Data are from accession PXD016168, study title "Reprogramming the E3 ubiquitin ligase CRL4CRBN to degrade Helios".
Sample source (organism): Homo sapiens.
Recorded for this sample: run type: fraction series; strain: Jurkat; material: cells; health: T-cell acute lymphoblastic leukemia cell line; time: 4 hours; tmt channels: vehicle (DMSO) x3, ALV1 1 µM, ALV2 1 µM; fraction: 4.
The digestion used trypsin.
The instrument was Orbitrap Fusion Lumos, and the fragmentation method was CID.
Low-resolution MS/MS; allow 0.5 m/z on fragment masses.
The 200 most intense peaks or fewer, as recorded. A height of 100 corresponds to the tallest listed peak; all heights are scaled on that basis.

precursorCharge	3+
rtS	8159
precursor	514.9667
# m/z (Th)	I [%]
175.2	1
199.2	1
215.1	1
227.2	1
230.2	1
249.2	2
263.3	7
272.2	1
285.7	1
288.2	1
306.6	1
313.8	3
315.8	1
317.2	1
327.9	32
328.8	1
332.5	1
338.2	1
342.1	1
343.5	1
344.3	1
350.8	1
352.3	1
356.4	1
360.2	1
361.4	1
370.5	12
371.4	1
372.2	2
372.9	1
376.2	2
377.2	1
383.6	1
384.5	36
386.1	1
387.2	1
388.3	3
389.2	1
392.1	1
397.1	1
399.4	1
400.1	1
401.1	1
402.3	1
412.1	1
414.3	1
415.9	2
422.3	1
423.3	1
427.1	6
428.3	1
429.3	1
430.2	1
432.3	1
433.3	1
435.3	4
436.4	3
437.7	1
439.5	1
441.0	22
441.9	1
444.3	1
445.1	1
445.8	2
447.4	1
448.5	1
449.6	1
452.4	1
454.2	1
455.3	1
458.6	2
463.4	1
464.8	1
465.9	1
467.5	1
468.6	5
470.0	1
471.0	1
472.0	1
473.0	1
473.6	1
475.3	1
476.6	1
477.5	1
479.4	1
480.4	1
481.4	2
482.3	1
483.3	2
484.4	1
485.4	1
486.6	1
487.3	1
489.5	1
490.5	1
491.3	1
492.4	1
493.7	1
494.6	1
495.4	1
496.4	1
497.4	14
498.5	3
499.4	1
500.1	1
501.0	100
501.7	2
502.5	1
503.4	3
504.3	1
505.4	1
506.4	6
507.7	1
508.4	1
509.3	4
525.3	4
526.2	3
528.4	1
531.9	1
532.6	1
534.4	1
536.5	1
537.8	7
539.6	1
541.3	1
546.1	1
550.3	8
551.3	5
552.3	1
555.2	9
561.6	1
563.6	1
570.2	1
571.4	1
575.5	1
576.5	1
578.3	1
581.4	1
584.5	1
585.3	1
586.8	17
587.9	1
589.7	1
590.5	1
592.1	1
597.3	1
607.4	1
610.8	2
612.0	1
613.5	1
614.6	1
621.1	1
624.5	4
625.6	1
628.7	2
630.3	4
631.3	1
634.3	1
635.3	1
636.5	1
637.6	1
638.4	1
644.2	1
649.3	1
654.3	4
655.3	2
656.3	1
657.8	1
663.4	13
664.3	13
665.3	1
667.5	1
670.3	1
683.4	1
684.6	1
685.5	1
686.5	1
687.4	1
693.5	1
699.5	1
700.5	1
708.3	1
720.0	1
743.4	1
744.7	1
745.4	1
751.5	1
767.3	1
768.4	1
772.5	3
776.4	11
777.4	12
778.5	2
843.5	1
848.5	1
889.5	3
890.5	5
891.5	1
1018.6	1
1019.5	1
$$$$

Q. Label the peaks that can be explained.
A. 435.3 -> y3 +FIR, 550.3 -> y4 +D, 663.4 -> y5 +L, 776.4 -> y6 +I, 889.5 -> y7 +I, 388.3 -> b2 +(+229.16)-SA, 525.3 -> b3 +H, 263.3 -> b3++, 654.3 -> b4 +E, 327.9 -> b4++, 384.5 -> b5++ +I, 441.0 -> b6++ +I, 497.4 -> b7++ +L, 555.2 -> b8++ +D, 501.0 -> y8-H2O++

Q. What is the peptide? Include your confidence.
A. (+229.16)-SAHEIILDFIR
Confidence in the match: confident, 99%

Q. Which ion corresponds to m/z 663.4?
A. The peak at m/z 663.4 comes from y5, that is, the last 5 residues (LDFIR), charge 1+.

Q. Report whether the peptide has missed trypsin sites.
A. There are none.